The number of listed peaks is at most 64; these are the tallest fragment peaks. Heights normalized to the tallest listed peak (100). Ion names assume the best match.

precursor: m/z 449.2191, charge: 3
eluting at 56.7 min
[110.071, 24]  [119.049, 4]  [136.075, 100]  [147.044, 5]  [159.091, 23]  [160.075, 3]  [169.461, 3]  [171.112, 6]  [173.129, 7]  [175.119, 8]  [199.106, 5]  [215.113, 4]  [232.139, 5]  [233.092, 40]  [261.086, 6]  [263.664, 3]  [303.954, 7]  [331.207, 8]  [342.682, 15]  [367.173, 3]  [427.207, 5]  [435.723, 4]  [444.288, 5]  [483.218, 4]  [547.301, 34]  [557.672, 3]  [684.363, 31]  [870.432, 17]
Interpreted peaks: {"175.119": "y1 +R", "232.139": "y2 +G", "331.207": "y3 +V", "444.288": "y4 +I", "547.301": "y5 +C", "684.363": "y6 +H", "342.682": "y6²⁺", "870.432": "y7 +W", "435.723": "y7²⁺", "215.113": "y2-NH3", "427.207": "y7-NH3²⁺", "261.086": "b2-NH3", "171.112": "internal PT-CO", "199.106": "internal PT", "110.071": "immonium H", "136.075": "immonium Y", "159.091": "immonium W"}
Best match: YNPTWHCIVGR
Reliability: high
Other candidates: none
PTMs: none
Calculated monoisotopic mass: 1344.6397 Da
Precursor mass error: -3.2 ppm
Explained intensity: 78%
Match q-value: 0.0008
Neutral mass: 1344.635 Da
Residues whose order the peaks leave open: Y1-T4

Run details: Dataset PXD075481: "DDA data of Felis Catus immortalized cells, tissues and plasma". In terms of species, the sample is from Felis catus. Experimental condition: material: brain tissue; health: healthy. Proteolytic enzyme: trypsin. Which instrument and fragmentation? Q Exactive HF and HCD.